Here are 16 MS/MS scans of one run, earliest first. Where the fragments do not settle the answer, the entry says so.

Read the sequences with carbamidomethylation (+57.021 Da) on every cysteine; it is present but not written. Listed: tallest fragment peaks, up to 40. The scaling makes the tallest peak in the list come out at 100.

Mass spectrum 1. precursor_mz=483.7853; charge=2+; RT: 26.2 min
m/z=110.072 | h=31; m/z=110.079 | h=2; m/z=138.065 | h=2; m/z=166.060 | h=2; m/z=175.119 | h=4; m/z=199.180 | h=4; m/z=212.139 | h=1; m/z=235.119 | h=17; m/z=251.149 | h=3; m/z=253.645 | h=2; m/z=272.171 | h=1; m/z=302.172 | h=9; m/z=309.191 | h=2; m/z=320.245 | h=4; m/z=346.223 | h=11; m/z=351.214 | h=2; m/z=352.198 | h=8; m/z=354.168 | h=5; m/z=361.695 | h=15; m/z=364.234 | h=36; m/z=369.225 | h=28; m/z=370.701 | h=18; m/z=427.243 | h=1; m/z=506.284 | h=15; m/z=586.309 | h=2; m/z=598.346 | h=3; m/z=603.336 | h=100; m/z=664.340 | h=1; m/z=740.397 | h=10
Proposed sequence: LLHPHPPR (prob. 99%)
Identified fragments: y1 175.119; y2 272.171; y3 369.225; y4 506.284; y4++ 253.645; y5 603.336; y5++ 302.172; y6 740.397; y6++ 370.701; y7++ 427.243; b3 364.234; b5 598.346; y3-H2O 351.214; y3-NH3 352.198; y5-NH3 586.309; b3-H2O 346.223; a2 199.180; int(HP) 235.119; int(LH) 251.149; imm(H) 110.072

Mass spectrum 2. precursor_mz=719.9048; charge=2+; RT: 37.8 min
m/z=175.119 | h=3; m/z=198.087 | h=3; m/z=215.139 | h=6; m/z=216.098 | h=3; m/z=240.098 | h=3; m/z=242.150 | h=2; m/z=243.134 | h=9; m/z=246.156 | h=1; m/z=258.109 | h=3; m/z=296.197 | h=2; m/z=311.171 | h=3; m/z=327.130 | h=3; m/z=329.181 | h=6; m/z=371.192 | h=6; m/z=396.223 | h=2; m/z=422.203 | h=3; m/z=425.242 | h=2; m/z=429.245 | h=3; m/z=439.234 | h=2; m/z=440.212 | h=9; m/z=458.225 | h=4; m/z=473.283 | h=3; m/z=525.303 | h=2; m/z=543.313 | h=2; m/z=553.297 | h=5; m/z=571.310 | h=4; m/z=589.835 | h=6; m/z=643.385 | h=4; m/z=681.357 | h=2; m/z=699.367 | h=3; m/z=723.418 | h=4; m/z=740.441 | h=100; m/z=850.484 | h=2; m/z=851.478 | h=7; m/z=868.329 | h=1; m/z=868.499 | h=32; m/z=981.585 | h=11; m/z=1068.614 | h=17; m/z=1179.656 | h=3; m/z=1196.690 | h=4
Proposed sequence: LEQSLQPGLQVAR (prob. 99%)
Identified fragments: y1 175.119; y2 246.156; y4 473.283; y6 643.385; y7 740.441; y8 868.499; y9 981.585; y10 1068.614; b2 243.134; b3 371.192; b4 458.225; b5 571.310; b6 699.367; y7-NH3 723.418; y8-NH3 851.478; y11-NH3 1179.656; y11-H2O++ 589.835; b4-H2O 440.212; b5-H2O 553.297; b6-H2O 681.357; a2 215.139; a5 543.313; int(QS-H2O) 198.087; int(QS) 216.098; int(EQ-H2O) 240.098; int(LQ) 242.150; int(EQ) 258.109; int(QSL-H2O) 311.171; int(QSL) 329.181; int(LQPG) 396.223

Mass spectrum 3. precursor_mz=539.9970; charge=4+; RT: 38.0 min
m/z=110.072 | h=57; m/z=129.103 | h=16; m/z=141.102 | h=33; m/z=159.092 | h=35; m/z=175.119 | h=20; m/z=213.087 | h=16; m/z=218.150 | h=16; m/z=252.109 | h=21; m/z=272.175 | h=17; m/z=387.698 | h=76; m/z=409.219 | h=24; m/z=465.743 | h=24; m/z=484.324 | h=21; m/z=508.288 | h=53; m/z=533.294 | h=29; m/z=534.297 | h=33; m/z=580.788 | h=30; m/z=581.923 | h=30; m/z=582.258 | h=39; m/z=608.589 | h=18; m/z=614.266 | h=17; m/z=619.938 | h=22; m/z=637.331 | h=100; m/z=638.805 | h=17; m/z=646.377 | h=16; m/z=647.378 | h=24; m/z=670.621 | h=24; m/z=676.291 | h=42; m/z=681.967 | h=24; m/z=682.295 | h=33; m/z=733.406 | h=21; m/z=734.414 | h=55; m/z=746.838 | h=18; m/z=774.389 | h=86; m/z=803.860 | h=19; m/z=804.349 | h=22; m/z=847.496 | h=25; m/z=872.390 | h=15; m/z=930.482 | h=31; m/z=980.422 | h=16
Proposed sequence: IWNHDSEDTEGVHEVFSR (prob. 99%)
Identified fragments: y1 175.119; y3 409.219; y4 508.288; y5 637.331; y6 774.389; y6++ 387.698; y8 930.482; y8++ 465.743; y10++ 580.788; y14++ 803.860; y15++ 872.390; y15+++ 581.923; y16+++ 619.938; y17+++ 681.967; a2 272.175; int(NH) 252.109; imm(H) 110.072; imm(W) 159.092; y15+++ M+1 582.258

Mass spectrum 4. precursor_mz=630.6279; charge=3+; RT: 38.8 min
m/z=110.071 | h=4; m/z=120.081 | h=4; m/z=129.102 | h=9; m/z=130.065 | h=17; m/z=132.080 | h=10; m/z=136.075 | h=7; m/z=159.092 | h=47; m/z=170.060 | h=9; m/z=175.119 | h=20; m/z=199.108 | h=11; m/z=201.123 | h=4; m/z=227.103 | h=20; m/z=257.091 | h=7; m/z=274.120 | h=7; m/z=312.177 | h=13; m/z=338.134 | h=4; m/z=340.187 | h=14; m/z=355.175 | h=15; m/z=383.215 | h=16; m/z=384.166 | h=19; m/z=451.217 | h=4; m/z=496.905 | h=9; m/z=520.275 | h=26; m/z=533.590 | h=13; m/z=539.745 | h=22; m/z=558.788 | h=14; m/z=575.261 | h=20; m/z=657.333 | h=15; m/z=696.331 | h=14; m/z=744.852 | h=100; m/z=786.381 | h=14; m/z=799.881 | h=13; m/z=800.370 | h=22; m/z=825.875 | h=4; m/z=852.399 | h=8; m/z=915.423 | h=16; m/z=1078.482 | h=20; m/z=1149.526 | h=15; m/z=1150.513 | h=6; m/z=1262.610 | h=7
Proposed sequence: WSQPELAYEEHHAHR (prob. 99%)
Identified fragments: y1 175.119; y2 312.177; y3 383.215; y4 520.275; y5 657.333; y6 786.381; y7 915.423; y8 1078.482; y8++ 539.745; y9 1149.526; y9++ 575.261; y10 1262.610; y11++ 696.331; y12++ 744.852; y12+++ 496.905; y14++ 852.399; b2 274.120; y13-H2O++ 799.881; y13-NH3++ 800.370; b3-H2O 384.166; int(PE-CO) 199.108; int(PE) 227.103; int(PEL) 340.187; imm(H) 110.071; imm(Y) 136.075; imm(W) 159.092

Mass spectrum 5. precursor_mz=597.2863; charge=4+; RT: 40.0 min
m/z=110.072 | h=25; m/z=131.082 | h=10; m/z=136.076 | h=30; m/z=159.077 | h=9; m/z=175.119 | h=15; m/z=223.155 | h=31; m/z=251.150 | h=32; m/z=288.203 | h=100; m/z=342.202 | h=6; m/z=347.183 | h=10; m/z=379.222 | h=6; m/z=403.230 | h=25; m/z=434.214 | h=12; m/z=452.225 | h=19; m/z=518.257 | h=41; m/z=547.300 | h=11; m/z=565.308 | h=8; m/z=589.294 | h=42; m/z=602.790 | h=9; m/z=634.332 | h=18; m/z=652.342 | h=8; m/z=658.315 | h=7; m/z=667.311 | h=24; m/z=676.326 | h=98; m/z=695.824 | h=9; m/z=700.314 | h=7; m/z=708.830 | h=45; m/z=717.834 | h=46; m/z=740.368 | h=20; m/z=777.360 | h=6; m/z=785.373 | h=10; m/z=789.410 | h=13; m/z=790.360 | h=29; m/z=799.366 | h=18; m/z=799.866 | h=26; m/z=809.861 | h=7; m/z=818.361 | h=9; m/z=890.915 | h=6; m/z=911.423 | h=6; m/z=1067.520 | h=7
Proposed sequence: HINSISVNSDHETYLSADDLR (prob. 99%)
Identified fragments: y1 175.119; y2 288.203; y3 403.230; y4 518.257; y5 589.294; y6 676.326; y7 789.410; y14++ 818.361; y16++ 911.423; b2 251.150; b4 452.225; b5 565.308; b6 652.342; b10 1067.520; b11++ 602.790; b12++ 667.311; b13++ 717.834; b14++ 799.366; b19+++ 700.314; y6-H2O 658.315; b3-H2O 347.183; b4-H2O 434.214; b5-H2O 547.300; b6-H2O 634.332; b13-H2O++ 708.830; b14-H2O++ 790.360; b16-NH3++ 890.915; a2 223.155; int(SA-CO) 131.082; int(SA) 159.077; imm(H) 110.072; imm(Y) 136.076; b14++ M+1 799.866

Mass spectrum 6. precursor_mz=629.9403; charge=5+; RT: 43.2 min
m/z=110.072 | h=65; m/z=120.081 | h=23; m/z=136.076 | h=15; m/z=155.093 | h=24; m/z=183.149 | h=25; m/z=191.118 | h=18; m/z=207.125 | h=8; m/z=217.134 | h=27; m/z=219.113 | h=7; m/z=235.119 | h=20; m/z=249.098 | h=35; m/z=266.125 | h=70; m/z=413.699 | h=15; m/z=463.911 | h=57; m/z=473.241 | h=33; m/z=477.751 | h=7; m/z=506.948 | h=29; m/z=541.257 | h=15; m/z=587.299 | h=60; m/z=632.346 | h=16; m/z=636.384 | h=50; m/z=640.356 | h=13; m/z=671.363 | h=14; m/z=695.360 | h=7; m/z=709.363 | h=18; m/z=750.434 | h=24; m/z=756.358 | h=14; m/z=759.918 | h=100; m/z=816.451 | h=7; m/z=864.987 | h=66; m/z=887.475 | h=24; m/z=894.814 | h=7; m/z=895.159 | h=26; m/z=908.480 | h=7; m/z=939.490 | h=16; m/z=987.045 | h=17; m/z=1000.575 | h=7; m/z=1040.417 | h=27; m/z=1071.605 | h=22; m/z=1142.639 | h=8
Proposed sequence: HQPTPGAHLPHPFPLPAAHAALHNPRPGPL (prob. 99%)
Identified fragments: y6 636.384; y7 750.434; y8 887.475; y9 1000.575; y10 1071.605; y11 1142.639; y12++ 640.356; y15++ 759.918; y15+++ 506.948; y16++ 816.451; y17++ 864.987; y19++ 987.045; y26+++ 894.814; b2 266.125; b8++ 413.699; b9 939.490; b11++ 587.299; b13++ 709.363; b13+++ 473.241; b2-NH3 249.098; int(PH-CO) 207.125; int(PH) 235.119; imm(H) 110.072; imm(F) 120.081

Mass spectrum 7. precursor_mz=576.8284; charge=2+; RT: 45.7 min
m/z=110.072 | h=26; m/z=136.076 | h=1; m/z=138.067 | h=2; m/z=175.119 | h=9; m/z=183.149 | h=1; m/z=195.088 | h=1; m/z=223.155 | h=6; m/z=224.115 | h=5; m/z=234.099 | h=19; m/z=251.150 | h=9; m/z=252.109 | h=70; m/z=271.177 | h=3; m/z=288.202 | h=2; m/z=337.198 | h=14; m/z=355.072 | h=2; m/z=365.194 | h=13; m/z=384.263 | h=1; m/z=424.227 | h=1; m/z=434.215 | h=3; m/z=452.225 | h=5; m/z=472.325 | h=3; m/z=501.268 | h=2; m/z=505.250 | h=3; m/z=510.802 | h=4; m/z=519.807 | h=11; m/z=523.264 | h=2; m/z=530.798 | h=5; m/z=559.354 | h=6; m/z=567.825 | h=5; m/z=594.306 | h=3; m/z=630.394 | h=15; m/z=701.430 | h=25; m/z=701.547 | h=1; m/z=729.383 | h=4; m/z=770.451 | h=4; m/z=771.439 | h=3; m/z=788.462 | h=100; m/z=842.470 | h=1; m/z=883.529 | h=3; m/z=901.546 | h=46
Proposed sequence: GGHLSAASALLR (prob. 99%)
Identified fragments: y1 175.119; y2 288.202; y4 472.325; y5 559.354; y6 630.394; y7 701.430; y8 788.462; y9 901.546; y10++ 519.807; b3 252.109; b4 365.194; b5 452.225; b6 523.264; b7 594.306; y2-NH3 271.177; y3-NH3 384.263; y8-H2O 770.451; y8-NH3 771.439; y9-H2O 883.529; y10-H2O++ 510.802; b3-H2O 234.099; b5-H2O 434.215; b6-H2O 505.250; b10-H2O++ 424.227; a3 224.115; a4 337.198; precursor-H2O++ 567.825; int(GH) 195.088; int(HL-CO) 223.155; int(HL) 251.150; imm(H) 110.072

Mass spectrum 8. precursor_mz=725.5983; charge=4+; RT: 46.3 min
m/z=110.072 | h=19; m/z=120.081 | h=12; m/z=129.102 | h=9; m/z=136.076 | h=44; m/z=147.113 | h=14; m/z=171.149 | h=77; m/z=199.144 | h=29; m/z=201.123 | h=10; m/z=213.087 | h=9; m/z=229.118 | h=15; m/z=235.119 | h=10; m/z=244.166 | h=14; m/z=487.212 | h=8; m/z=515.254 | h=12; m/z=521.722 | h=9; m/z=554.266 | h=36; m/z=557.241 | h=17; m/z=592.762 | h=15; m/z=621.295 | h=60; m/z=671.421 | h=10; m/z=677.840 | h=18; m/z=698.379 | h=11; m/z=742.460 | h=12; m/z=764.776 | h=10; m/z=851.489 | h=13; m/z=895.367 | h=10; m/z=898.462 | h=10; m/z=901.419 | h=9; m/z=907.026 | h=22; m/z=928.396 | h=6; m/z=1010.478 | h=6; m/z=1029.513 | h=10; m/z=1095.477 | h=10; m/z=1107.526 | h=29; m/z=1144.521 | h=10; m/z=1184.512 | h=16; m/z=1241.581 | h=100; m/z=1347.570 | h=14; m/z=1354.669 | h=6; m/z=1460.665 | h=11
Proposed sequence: VVFMAHPSQENAAYLPDMAEHDVTVK (prob. 90%)
Identified fragments: y1 147.113; y6 698.379; y8 898.462; y9++ 515.254; y10 1144.521; y11 1241.581; y11++ 621.295; y12 1354.669; y12++ 677.840; b2 199.144; y1-H2O 129.102; a2 171.149; int(VT) 201.123; int(PD) 213.087; int(HP) 235.119; int(FMAH) 487.212; imm(H) 110.072; imm(F) 120.081; imm(Y) 136.076

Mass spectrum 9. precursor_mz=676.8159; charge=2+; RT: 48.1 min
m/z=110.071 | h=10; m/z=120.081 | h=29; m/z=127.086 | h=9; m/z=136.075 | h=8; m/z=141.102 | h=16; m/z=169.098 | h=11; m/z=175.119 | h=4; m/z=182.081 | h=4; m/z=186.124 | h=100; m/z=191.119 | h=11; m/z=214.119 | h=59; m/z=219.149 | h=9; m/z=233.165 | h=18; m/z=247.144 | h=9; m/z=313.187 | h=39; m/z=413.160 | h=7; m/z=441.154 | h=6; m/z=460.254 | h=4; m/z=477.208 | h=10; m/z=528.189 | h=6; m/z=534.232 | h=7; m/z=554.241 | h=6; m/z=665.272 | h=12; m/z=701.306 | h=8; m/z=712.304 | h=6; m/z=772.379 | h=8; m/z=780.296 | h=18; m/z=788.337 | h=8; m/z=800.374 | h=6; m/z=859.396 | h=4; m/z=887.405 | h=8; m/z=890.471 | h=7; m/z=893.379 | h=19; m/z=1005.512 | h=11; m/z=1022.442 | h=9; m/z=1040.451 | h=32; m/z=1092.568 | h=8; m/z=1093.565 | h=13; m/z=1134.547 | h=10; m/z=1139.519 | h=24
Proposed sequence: NVVFIDMGHSAY (prob. 90%)
Identified fragments: y1 182.081; y4 477.208; y5 534.232; y6 665.272; y7 780.296; y8 893.379; y9 1040.451; y10 1139.519; b2 214.119; b3 313.187; b4 460.254; y9-H2O 1022.442; b8-NH3 859.396; a2 186.124; int(VF-CO) 219.149; int(VF) 247.144; int(MGHS) 413.160; int(DMGH) 441.154; imm(H) 110.071; imm(F) 120.081; imm(Y) 136.075

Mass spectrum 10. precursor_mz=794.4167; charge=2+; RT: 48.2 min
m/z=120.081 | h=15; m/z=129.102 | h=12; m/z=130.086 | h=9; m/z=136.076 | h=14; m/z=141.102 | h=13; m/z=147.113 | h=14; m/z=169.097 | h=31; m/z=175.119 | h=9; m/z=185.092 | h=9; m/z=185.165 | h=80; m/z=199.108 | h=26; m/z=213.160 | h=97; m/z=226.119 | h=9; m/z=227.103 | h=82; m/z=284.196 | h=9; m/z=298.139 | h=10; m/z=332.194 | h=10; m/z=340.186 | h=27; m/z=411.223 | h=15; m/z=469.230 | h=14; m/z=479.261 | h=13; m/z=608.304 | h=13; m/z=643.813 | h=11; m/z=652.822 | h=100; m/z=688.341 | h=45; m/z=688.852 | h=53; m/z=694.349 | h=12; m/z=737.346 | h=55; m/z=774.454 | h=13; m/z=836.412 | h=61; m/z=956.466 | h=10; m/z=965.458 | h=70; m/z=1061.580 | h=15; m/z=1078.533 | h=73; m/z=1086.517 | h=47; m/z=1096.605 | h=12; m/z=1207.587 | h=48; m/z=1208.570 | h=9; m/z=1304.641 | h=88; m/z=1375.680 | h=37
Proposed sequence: LVAPELEVEEFNAK (prob. 99%)
Identified fragments: y1 147.113; y3 332.194; y4 479.261; y5 608.304; y6 737.346; y7 836.412; y8 965.458; y9 1078.533; y10 1207.587; y11 1304.641; y11++ 652.822; y12 1375.680; y12++ 688.341; b2 213.160; b3 284.196; y1-H2O 129.102; y1-NH3 130.086; y11-H2O++ 643.813; a2 185.165; int(AP-CO) 141.102; int(AP) 169.097; int(PE-CO) 199.108; int(PE) 227.103; int(APE) 298.139; int(PEL) 340.186; int(APEL) 411.223; int(PELE) 469.230; imm(F) 120.081

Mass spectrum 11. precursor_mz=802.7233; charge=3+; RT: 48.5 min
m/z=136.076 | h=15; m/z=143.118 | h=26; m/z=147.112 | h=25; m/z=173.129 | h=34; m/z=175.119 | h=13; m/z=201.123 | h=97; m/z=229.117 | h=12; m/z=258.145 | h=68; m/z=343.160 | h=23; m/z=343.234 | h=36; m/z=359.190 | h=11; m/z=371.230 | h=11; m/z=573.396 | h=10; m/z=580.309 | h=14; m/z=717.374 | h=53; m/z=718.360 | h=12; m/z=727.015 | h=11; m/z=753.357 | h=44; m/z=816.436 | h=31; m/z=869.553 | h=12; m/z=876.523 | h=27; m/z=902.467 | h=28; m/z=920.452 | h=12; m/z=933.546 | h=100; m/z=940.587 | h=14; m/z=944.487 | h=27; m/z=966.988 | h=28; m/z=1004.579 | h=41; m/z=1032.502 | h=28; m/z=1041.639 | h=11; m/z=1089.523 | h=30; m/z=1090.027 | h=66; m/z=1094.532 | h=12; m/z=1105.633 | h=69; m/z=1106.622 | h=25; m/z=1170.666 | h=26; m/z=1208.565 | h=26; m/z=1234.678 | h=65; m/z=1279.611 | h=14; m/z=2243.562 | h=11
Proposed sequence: DLNMENRPVETYQVHEYLR (prob. 99%)
Identified fragments: y1 175.119; y4 580.309; y5 717.374; y5++ 359.190; y6 816.436; y7 944.487; y14++ 902.467; y15++ 966.988; y16++ 1032.502; y17++ 1089.523; b2 229.117; b3 343.160; a2 201.123; imm(Y) 136.076; y17++ M+1 1090.027

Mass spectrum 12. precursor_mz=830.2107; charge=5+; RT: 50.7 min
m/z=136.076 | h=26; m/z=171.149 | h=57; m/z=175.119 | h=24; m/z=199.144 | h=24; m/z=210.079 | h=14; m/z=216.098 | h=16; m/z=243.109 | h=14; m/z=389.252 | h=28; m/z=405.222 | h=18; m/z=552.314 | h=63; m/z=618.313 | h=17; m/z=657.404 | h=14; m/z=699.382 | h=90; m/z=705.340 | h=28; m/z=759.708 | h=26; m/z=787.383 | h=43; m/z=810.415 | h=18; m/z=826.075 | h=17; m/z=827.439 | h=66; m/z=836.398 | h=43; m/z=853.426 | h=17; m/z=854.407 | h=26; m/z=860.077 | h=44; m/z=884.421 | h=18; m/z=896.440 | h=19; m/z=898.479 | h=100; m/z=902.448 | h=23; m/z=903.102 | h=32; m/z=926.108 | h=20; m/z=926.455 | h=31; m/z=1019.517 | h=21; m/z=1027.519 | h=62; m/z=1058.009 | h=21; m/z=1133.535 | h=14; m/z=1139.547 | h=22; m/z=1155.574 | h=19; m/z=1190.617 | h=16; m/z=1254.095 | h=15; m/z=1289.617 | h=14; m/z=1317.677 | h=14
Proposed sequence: VVPGIHPYFHIGSNALNHTEQYTEAAGSQEAQFYTLR selected as M+1 (prob. 85%)
Identified fragments: y1 175.119; y3 389.252; y4 552.314; y5 699.382; y6 827.439; y7 898.479; y8 1027.519; y9 1155.574; y15++ 836.398; b2 199.144; b24+++ 902.448; b25+++ 926.108; y6-NH3 810.415; y6-H2O++ 405.222; b19-NH3++ 1019.517; a2 171.149; int(SQ) 216.098; imm(Y) 136.076

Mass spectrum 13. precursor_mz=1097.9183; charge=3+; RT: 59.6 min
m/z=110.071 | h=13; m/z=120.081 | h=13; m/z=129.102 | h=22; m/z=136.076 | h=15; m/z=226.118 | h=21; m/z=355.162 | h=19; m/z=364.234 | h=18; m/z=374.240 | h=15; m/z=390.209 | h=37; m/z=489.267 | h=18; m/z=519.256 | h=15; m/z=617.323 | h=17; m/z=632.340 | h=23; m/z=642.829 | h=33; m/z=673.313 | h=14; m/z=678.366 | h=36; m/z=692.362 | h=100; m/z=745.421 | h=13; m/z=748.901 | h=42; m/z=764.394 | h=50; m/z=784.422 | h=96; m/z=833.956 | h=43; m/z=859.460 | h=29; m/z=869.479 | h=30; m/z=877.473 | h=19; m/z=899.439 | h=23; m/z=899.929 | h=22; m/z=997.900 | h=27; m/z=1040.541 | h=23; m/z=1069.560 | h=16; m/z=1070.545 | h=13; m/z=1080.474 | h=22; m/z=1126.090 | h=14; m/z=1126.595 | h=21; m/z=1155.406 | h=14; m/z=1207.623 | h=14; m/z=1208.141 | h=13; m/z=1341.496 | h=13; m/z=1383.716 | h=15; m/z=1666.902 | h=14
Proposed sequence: ILHTAWHPVDNVIAVAATNNLYIFQDKIN selected as M+1 (prob. 90%)
Identified fragments: y3 374.240; y4 489.267; y5 617.323; y6 764.394; y7 877.473; y8 1040.541; b3 364.234; b7 859.460; b11++ 642.829; b12 1383.716; b12++ 692.362; b13++ 748.901; b14++ 784.422; b15 1666.902; b15++ 833.956; b16++ 869.479; b20++ 1069.560; b21++ 1126.090; b22++ 1207.623; y22-NH3++ 1208.141; int(FQDK) 519.256; imm(H) 110.071; imm(F) 120.081; imm(Y) 136.076; b21++ M+1 1126.595

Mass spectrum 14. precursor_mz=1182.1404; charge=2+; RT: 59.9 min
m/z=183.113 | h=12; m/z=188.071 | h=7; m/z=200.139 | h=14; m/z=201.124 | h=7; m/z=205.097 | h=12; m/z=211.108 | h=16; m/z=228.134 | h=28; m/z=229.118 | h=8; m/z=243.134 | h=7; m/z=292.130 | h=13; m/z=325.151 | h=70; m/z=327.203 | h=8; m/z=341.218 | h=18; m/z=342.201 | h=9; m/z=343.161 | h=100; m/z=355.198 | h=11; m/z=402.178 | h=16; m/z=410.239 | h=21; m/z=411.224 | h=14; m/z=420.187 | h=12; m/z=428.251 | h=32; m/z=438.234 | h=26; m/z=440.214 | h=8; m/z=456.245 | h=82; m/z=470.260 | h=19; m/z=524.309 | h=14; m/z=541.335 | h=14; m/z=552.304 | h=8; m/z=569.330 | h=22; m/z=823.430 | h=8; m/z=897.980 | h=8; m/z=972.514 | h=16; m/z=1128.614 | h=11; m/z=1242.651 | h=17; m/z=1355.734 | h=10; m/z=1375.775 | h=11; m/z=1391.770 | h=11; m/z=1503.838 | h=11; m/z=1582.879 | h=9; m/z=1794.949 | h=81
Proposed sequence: EVNLLPDNLLNRPSVGLVQSW (prob. 99%)
Identified fragments: y1 205.097; y2 292.130; y3 420.187; y9 972.514; y10 1128.614; y11 1242.651; y12 1355.734; y14 1582.879; y16 1794.949; y16++ 897.980; b2 229.118; b3 343.161; b4 456.245; b5 569.330; b12 1391.770; y3-H2O 402.178; b2-H2O 211.108; b3-H2O 325.151; b4-H2O 438.234; b5-NH3 552.304; a2 201.124; a4 428.251; a5 541.335; int(NL-CO) 200.139; int(NL) 228.134; int(VNL) 327.203; int(NLL) 341.218; int(LPDN) 440.214

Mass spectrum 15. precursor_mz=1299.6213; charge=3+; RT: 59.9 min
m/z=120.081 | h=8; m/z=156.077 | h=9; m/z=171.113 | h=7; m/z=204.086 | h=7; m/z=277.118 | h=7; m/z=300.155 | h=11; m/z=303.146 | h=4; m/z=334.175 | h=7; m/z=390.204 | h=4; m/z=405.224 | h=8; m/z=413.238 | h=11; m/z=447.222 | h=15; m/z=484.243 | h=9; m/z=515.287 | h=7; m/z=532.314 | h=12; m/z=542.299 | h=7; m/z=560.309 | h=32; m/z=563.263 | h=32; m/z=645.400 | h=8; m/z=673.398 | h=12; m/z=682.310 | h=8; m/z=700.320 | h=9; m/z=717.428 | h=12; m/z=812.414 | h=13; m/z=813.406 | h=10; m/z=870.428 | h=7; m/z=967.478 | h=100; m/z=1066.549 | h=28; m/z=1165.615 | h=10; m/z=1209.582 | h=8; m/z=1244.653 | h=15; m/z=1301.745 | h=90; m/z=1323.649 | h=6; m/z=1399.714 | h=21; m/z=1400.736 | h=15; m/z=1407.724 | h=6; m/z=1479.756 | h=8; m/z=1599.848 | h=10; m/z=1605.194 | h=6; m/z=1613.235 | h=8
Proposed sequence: LGIEFISEDTM[+15.9949]LNGPSGSTDFGNVSFVVPGIHPYFH (prob. 90%)
Identified fragments: y1 156.077; y2 303.146; y4 563.263; y5 700.320; y6 813.406; y7 870.428; y8 967.478; y8++ 484.243; y9 1066.549; y10 1165.615; y12 1399.714; y23++ 1209.582; b2 171.113; b4 413.238; b5 560.309; b6 673.398; b5-H2O 542.299; a5 532.314; a6 645.400; int(EF) 277.118; int(GIE) 300.155; int(VSF) 334.175; int(IEF) 390.204; int(PGIH) 405.224; int(GIEF) 447.222; imm(F) 120.081

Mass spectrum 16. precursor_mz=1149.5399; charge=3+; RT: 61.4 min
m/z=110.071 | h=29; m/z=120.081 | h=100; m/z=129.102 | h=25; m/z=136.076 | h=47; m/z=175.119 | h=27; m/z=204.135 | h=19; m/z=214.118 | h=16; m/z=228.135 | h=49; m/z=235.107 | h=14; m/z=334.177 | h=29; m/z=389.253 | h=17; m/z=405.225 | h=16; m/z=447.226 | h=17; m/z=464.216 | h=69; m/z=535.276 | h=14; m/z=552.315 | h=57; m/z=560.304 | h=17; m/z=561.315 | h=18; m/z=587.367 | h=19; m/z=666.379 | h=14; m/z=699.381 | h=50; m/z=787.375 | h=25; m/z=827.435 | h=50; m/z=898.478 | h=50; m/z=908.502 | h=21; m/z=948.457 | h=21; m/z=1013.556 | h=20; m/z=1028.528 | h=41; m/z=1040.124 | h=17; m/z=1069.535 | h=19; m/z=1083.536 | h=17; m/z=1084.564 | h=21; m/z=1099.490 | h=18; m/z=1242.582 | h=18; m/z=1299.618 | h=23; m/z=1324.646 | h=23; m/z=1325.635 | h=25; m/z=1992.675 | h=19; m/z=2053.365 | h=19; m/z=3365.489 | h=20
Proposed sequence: YFHIGSNALNHTEQYTEAAGSQEAQFYTLR (prob. 60%)
Identified fragments: y1 175.119; y3 389.253; y4 552.315; y5 699.381; y6 827.435; y7 898.478; y11 1299.618; y6-H2O++ 405.225; int(LN) 228.135; imm(H) 110.071; imm(F) 120.081; imm(Y) 136.076

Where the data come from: Taxon: Homo sapiens. MS/MS fragmentation: HCD.